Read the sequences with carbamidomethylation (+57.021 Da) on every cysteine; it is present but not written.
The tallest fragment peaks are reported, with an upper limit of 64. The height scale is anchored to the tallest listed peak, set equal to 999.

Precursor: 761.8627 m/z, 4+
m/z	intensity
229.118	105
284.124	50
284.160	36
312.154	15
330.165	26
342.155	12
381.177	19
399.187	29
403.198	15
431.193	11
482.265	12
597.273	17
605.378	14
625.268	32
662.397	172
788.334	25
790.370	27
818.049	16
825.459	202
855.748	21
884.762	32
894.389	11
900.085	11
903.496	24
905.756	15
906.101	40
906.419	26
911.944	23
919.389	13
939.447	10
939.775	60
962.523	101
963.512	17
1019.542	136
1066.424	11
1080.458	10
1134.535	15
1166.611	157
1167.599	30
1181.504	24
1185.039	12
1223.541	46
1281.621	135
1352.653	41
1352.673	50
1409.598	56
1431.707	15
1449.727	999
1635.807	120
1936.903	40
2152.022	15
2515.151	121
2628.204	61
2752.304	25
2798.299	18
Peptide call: DLTSLM(+15.99)TDSKDWWPADFGHYGGLFIR
ID confidence: near certain, 99%
Modifications: oxidation on M6; Elemental formula: C140H198N34O41S; Calculated monoisotopic mass: 3043.4174 Da; Error: +1.4 ppm
What each peak is: b(2) 229.118, internal PAD 284.124, b(3)-H2O 312.154, b(3) 330.165, internal FGH 342.155, b(4)-H2O 399.187, internal PADF 431.193, y(5) 605.378, internal PADFGH 625.268, y(6) 662.397, y(7) 825.459, y(23)(3+) 905.756, y(24)(3+) 939.447, y(8) 962.523, y(9) 1019.542, y(10) 1166.611, b(11) 1223.541, y(11) 1281.621, y(12) 1352.673, y(13)-H2O 1431.707, y(13) 1449.727, y(14) 1635.807, y(16) 1936.903, y(18) 2152.022, y(21) 2515.151, y(22) 2628.204, y(24)-CH4SO 2752.304, y(24)-H2O 2798.299

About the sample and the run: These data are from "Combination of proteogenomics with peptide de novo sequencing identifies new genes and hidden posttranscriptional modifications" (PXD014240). organism=Sordaria macrospora. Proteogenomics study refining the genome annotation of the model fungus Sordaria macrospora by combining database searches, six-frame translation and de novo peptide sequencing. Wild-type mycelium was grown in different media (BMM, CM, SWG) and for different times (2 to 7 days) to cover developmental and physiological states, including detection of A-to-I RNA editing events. Conditions of this sample: strain: R19027 (wild type); genotype: wild type; genome: PRJNA391581; material: mycelium; time: 7 days; medium: BMM liquid medium; method: trypsin digestion, pH 8. Digest: trypsin.